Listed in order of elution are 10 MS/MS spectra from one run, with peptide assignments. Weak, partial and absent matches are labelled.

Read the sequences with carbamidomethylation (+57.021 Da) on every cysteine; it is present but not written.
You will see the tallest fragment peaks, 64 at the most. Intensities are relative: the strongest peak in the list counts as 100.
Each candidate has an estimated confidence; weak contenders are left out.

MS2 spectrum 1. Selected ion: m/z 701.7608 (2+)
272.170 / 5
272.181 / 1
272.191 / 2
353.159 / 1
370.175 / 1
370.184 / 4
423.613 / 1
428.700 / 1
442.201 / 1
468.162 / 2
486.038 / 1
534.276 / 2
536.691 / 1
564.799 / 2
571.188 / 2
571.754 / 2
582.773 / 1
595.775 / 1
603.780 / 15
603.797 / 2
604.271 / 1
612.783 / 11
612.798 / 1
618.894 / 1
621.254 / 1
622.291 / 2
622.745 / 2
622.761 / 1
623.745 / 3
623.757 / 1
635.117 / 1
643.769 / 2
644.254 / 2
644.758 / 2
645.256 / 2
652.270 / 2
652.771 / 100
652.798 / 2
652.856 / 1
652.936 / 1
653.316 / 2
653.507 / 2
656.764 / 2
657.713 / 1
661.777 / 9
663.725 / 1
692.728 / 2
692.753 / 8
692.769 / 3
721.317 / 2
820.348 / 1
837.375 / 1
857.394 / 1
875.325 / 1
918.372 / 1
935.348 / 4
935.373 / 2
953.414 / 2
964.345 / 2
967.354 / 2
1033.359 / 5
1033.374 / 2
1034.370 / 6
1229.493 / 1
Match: SRGS(ph)PRY(ph)S(ph)PR
Conf.: 0.20
Other contenders: S(ph)RGSPRY(ph)S(ph)PR (0.05)
Localization is not certain.
Ions assigned for the first candidate: y2 = 272.170; b4-H3PO4 = 370.184; b4 = 468.162; y8-H2O++ = 571.188; p-H3PO4++ = 652.771; p-H2O++ = 692.753; b6 = 721.317; y6-H3PO4 = 837.375; y6 = 935.348; b7 = 964.345; b8-H3PO4 = 1033.359; b8-H3PO4 M+1 = 1034.370

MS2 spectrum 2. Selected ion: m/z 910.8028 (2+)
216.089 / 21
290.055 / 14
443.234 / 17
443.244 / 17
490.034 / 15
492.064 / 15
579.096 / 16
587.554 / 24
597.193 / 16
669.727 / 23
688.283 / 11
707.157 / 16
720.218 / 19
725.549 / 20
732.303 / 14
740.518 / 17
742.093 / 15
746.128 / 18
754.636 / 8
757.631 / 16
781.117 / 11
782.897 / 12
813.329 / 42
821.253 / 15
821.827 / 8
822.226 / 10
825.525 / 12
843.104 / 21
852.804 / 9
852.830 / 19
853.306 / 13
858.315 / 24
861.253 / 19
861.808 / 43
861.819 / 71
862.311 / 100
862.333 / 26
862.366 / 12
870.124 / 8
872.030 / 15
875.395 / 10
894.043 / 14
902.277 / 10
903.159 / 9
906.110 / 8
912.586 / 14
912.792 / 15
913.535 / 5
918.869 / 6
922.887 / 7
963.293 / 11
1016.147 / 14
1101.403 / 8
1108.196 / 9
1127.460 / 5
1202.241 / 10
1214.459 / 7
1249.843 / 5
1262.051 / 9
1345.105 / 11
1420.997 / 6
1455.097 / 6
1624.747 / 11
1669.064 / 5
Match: KAS(ph)GS(ph)ENEGDY(ph)NPGR
Conf.: 0.35
Other contenders: none in contention
Ions assigned: y4 = 443.234; y7 = 858.315; p-H3PO4++ = 861.808; p-NH3++ = 902.277; b8 = 963.293; y9 = 1101.403

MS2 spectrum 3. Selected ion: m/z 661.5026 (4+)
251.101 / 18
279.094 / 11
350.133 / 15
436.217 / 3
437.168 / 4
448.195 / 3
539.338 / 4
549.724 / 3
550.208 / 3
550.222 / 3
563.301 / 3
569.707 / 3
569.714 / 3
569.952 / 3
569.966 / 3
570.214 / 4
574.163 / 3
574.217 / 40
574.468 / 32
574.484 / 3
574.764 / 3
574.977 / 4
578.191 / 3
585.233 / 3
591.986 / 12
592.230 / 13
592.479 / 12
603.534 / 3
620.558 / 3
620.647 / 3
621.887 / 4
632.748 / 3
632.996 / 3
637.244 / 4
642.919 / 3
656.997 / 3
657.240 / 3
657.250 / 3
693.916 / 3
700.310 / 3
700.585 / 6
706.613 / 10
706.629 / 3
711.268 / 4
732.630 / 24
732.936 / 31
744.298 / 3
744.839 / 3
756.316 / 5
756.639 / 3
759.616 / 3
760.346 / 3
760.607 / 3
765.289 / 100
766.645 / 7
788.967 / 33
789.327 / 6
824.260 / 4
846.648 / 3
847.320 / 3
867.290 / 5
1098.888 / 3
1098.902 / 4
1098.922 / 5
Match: DYAPPPRDY(ph)TY(ph)RDY(ph)GHSSSR
Conf.: 0.45
Other contenders: none in contention
Ions assigned: a2 = 251.101; b2 = 279.094; b3 = 350.133; y4 = 436.217; y7++ = 437.168; b9-NH3++ = 569.714; b9-NH3++ M+1 = 570.214; y17++++ = 574.217; y17++++ M+1 = 574.468; y19++++ = 632.748; y19++++ M+1 = 632.996; p-H2O++++ = 656.997; p-NH3++++ = 657.240; p-H2O++++ M+1 = 657.250; y15+++ = 700.585; y16+++ = 732.936; y17+++ = 765.289; y18+++ = 788.967; y16++ = 1098.902

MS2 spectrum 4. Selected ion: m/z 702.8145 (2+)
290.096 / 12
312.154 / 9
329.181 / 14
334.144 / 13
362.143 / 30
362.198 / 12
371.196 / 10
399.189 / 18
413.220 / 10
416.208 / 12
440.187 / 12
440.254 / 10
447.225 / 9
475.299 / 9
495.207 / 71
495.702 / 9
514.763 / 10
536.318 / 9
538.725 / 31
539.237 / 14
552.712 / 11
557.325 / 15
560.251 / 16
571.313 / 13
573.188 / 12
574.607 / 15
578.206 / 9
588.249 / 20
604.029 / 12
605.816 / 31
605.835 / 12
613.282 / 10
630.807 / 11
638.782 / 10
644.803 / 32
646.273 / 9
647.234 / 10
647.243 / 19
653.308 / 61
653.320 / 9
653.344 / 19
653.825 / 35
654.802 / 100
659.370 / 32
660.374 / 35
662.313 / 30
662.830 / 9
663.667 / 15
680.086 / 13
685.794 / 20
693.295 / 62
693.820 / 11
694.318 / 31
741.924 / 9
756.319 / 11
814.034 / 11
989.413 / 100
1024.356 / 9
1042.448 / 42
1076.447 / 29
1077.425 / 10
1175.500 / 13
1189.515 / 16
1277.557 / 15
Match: QSLSPY(ph)TTSANR
Conf.: 0.65
Other contenders: none in contention
Ions assigned: b3-NH3 = 312.154; b3 = 329.181; b4-NH3 = 399.189; b4 = 416.208; y4 = 447.225; y8++ = 495.207; y9++ = 538.725; y11++ = 638.782; p-H3PO4++ = 653.825; p-H2O++ = 693.820; y8 = 989.413; y9 = 1076.447; y10 = 1189.515

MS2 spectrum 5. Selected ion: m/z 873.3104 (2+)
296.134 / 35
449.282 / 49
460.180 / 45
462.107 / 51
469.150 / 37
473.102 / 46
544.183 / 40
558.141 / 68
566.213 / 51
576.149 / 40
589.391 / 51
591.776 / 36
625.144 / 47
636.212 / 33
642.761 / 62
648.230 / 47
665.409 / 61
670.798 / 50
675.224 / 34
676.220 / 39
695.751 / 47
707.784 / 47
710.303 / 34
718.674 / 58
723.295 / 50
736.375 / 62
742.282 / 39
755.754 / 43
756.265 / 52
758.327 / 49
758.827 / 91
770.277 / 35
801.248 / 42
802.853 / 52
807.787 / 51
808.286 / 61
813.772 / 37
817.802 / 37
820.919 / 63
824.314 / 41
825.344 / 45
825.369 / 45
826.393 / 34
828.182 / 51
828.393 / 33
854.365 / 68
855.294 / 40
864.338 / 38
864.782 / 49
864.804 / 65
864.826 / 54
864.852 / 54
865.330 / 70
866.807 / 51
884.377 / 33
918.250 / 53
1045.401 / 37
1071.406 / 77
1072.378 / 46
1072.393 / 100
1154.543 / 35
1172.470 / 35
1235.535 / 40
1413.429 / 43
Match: MY(ph)SNVY(ph)Y(ph)HITSK
Conf.: 0.30
Other contenders: none in contention
Ions assigned: b3 = 462.107; b4-H2O = 558.141; b4 = 576.149; y9++ = 642.761; b5 = 675.224; y11++ = 807.787; y11++ M+1 = 808.286; p-H3PO4++ = 824.314; p-NH3++ = 864.804; b6 = 918.250; y7 = 1071.406

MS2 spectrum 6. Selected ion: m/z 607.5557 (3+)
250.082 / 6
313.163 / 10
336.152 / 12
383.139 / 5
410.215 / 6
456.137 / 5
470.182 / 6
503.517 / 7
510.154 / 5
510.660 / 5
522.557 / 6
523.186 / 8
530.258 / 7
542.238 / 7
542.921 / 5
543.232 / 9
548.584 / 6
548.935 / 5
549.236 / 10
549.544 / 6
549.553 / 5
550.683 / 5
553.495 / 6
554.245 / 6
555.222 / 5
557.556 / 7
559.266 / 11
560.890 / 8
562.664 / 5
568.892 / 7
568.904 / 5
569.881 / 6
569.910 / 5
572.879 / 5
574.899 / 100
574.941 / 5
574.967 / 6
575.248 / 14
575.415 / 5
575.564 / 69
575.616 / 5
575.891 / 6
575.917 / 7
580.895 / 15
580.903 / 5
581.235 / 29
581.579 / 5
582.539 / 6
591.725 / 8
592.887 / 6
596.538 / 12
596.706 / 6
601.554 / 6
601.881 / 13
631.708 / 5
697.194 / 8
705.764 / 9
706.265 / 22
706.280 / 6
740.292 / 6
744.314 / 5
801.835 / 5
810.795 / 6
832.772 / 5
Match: SRS(ph)PMHY(ph)MY(ph)RPR
Conf.: 0.40
Other contenders: S(ph)RSPMHY(ph)MY(ph)RPR (0.15)
Localization is not certain.
Ions assigned for the first candidate: b3-H3PO4 = 313.163; y4++ = 336.152; a3 = 383.139; b4-H3PO4 = 410.215; b7++ = 510.154; b7++ M+1 = 510.660; y6++ = 523.186; p-H3PO4+++ = 574.899; y7++ = 591.725; p-H2O+++ = 601.554; p-NH3+++ = 601.881; b9++ = 697.194; y9++ = 705.764

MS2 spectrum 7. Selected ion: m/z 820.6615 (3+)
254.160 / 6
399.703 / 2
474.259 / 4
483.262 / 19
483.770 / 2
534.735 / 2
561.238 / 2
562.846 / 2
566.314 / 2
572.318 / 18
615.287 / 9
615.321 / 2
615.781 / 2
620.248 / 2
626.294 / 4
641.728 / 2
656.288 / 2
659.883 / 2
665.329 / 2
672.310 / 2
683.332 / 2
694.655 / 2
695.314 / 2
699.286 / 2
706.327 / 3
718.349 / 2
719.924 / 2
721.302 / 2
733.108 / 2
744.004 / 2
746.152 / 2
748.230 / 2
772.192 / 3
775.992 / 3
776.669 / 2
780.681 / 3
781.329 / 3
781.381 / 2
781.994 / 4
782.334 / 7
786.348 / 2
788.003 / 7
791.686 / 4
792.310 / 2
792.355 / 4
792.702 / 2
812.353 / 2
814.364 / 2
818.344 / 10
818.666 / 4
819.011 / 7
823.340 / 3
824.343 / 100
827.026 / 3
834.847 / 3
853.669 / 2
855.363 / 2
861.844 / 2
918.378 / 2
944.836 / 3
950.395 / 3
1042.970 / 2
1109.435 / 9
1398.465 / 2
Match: EHYPVSS(ph)PSS(ph)PS(ph)PPAQPGGVSR
Conf.: 0.35
Other contenders: EHYPVS(ph)SPSS(ph)PS(ph)PPAQPGGVSR (0.15); EHYPVSS(ph)PS(ph)SPS(ph)PPAQPGGVSR (0.10)
Localization is not certain.
Ions assigned for the first candidate: y10-H2O++ = 474.259; y10++ = 483.262; y6 = 572.318; y12++ = 615.287; b5 = 626.294; b6-H2O = 695.314; b12++ = 748.230; p-H3PO4+++ = 788.003; b16++ = 944.836

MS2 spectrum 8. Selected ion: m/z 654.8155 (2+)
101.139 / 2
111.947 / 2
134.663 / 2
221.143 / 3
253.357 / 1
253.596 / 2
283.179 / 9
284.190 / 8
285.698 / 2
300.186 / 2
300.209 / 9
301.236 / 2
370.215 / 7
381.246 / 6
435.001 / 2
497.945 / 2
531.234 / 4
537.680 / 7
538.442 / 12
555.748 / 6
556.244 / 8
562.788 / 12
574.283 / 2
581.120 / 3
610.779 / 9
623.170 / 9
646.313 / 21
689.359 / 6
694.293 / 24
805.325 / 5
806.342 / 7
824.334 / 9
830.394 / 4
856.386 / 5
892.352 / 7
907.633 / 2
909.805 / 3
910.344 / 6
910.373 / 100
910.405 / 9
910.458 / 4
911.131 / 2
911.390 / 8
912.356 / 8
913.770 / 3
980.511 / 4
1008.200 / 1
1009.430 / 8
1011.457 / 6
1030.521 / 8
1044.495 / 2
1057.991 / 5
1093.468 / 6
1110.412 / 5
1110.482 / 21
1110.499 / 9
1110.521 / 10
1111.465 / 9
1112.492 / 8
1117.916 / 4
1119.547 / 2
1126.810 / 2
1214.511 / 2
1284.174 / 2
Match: VVTVSEYY(ph)LR
Conf.: 0.95
Other contenders: VVTVSEY(ph)YLR (0.05)
Localization is not certain.
Mods: phosphorylation on Y8 | Theoretical neutral mass: 1307.6163 Da | Mass error: +0.1 ppm | Backbone bonds with an ion: 5 of 9
Ions assigned for the first candidate: b3 = 300.186; b4-H2O = 381.246; y3 = 531.234; y8++ = 555.748; internal SEYY(ph) = 623.170; p-NH3++ = 646.313; y4 = 694.293; y5-H2O = 805.325; y6-H2O = 892.352; y6 = 910.373; y7 = 1009.430; y8-NH3 = 1093.468; y8 = 1110.482

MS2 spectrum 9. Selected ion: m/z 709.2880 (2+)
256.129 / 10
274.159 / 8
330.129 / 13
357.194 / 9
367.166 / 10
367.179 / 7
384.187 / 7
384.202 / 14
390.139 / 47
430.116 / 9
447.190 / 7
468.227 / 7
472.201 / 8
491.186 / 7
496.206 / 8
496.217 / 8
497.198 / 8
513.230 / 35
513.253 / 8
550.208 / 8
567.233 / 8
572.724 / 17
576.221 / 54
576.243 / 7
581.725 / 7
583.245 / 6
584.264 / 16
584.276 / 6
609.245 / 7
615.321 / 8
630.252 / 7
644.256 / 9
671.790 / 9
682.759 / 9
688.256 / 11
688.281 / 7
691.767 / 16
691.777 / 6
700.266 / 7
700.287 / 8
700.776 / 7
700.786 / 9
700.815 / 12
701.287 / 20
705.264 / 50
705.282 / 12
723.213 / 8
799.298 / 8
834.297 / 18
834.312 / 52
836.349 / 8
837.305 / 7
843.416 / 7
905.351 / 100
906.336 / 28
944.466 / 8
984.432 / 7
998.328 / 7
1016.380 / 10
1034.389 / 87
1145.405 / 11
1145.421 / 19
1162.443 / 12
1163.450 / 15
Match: DTAGPAAEEFSS(ph)R
Conf.: 0.20
Other contenders: DTAGPAAEEFS(ph)SR (0.10)
Localization is not certain.
Ions assigned for the first candidate: internal AEE = 330.129; b6 = 513.230; y4 = 576.221; b7 = 584.264; p-H2O++ = 700.287; p-NH3++ = 700.776; p-H2O++ M+1 = 700.786; y5 = 705.264; y6 = 834.297; y7 = 905.351

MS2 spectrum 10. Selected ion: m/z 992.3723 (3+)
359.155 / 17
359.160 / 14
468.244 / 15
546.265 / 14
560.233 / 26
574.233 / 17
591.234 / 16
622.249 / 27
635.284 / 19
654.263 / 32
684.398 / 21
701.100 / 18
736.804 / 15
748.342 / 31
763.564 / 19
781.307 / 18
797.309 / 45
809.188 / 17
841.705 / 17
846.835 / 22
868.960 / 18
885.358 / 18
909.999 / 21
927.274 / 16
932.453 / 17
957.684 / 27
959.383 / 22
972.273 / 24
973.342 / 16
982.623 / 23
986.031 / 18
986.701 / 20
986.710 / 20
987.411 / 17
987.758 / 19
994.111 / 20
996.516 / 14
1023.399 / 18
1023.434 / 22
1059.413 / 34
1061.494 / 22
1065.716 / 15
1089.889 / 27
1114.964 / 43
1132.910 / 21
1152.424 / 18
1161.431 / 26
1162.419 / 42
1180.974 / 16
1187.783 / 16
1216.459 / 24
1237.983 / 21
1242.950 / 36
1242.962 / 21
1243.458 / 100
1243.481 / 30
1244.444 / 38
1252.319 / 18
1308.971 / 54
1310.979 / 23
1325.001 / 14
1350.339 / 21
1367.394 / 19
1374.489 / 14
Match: SAAEMYGSSFDLDY(ph)DFQRDY(ph)YDR at M+1
Conf.: 0.20
Other contenders: SAAEMYGSSFDLDYDFQRDY(ph)Y(ph)DR at M+1 (0.15); SAAEMYGSSFDLDY(ph)DFQRDYY(ph)DR at M+1 (0.15)
Localization is not certain.
Ions assigned for the first candidate: b4 = 359.155; b8 = 797.309; p-H3PO4+++ = 959.383; p-H2O+++ = 986.031; y16++ = 1132.910; y17-H2O++ = 1152.424; y17++ = 1161.431; y18++ = 1242.962; y18++ M+1 = 1243.458

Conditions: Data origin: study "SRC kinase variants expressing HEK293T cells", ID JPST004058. The sample derives from Homo sapiens. Lysate digested with EasyPep Mini kit; phosphopeptides enriched with High-Select TiO2 kit; LC-MS/MS. The sample: strain: HEK293T; material: cell lysate; extract: TiO2 phosphopeptide enrichment. Digestion enzyme: trypsin.